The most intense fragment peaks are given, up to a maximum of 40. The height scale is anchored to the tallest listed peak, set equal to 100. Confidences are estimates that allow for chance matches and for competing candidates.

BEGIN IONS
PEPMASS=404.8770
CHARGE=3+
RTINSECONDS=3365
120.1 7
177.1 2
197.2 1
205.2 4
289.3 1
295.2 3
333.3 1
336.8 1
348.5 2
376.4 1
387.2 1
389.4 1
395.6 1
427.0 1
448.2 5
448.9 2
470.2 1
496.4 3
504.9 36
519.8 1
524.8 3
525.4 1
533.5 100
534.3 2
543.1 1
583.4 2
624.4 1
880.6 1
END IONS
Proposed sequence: FGIRDQYWK, very high, 99%
Theoretical neutral mass: 1211.6087 Da | Precursor mass error: +0.4 ppm | Intensity explained: 80% | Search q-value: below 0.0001 | Protein match: Protein DltD (dltD, A0A0H3K6Z5) | Location: 256-264 | Taxon: Staphylococcus aureus | Measured neutral mass: 1211.609 Da
Fragment matches: 205.2 [b2]; 295.2 [b5^2]; 448.2 [y6^2]; 496.4 [y3]; 504.9 [y7^2]; 533.5 [y8^2]

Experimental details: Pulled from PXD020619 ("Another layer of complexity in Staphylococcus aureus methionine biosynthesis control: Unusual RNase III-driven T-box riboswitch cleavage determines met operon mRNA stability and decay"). Organism: Staphylococcus aureus subsp. aureus str. Newman. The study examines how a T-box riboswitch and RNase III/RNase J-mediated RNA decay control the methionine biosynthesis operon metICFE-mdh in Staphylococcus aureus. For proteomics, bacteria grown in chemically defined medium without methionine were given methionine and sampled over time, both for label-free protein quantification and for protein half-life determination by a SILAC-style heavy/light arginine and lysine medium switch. Sample conditions: strain: Newman; material: cells; medium: chemically defined medium without methionine; treatment: methionine addition after methionine deprivation; dose: 10 mM methionine; time: 60 min after methionine addition; method: Orbitrap Elite, label-free. The peptides result from digestion with trypsin. Dissociation method: CID. Low-resolution MS/MS; allow 0.5 m/z on fragment masses.